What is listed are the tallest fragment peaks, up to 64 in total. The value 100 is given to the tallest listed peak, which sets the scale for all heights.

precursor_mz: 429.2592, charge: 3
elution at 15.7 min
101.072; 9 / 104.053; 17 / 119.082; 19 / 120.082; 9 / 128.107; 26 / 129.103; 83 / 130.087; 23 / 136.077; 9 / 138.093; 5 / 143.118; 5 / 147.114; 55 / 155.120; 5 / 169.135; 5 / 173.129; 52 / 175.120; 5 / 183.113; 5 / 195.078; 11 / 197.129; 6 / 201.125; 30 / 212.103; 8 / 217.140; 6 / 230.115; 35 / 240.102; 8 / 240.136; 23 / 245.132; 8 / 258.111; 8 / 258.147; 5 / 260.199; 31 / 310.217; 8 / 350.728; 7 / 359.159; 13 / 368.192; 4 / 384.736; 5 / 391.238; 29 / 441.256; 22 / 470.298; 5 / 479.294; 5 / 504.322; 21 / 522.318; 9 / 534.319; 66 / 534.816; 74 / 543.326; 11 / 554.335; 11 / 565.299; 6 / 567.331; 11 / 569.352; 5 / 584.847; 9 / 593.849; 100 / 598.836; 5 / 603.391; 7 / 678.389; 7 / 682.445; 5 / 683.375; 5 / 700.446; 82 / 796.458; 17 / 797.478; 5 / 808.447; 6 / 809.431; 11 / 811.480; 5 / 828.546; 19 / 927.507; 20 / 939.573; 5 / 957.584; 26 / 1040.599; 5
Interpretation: VTQEKPVIMIK
Confidence: 0.99
Formula: C58H104N14O16S
Error: +6.4 ppm
Protein match: Acyl-CoA synthetase (C3Y92_09500, A0A4P6HLJ4)
Observed mass: 1284.756 Da
Annotation:
101.072; 9 <Q immonium> / 104.053; 17 <M immonium> / 119.082; 19 <?> / 120.082; 9 <?> / 128.107; 26 <?> / 129.103; 83 <y1-H2O> / 130.087; 23 <y1-NH3> / 136.077; 9 <?> / 138.093; 5 <?> / 143.118; 5 <?> / 147.114; 55 <y1> / 155.120; 5 <?> / 169.135; 5 <int PV-CO> / 173.129; 52 <a2> / 175.120; 5 <?> / 183.113; 5 <b2-H2O> / 195.078; 11 <?> / 197.129; 6 <int PV> / 201.125; 30 <b2> / 212.103; 8 <int TQ-H2O> / 217.140; 6 <int IM-CO> / 230.115; 35 <int TQ> / 240.102; 8 <?> / 240.136; 23 <int EK-H2O> / 245.132; 8 <int IM> / 258.111; 8 <int QE> / 258.147; 5 <int EK> / 260.199; 31 <y2> / 310.217; 8 <?> / 350.728; 7 <y6^2> / 359.159; 13 <int TQE> / 368.192; 4 <?> / 384.736; 5 <?> / 391.238; 29 <y3> / 441.256; 22 <int PVIM> / 470.298; 5 <?> / 479.294; 5 <y8^2> / 504.322; 21 <y4> / 522.318; 9 <?> / 534.319; 66 <y9-H2O^2> / 534.816; 74 <y9-NH3^2> / 543.326; 11 <y9^2> / 554.335; 11 <int PVIMI> / 565.299; 6 <?> / 567.331; 11 <?> / 569.352; 5 <?> / 584.847; 9 <y10-H2O^2> / 593.849; 100 <y10^2> / 598.836; 5 <?> / 603.391; 7 <y5> / 678.389; 7 <?> / 682.445; 5 <?> / 683.375; 5 <b6> / 700.446; 82 <y6> / 796.458; 17 <?> / 797.478; 5 <?> / 808.447; 6 <?> / 809.431; 11 <?> / 811.480; 5 <?> / 828.546; 19 <y7> / 927.507; 20 <?> / 939.573; 5 <y8-H2O> / 957.584; 26 <y8> / 1040.599; 5 <?>

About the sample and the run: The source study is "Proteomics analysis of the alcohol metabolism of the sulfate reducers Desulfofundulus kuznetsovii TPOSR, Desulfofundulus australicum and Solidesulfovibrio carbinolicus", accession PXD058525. Conditions of this sample: material: cells; genotype: wild type; treatment: electron donor: ethanol; dose: 20 mM; medium: sulfate basal medium with cobalt and vitamin B12; time: mid-exponential phase. Digestion of the proteins employed trypsin. The spectra come from Orbitrap Exploris 480, and fragmentation was by HCD.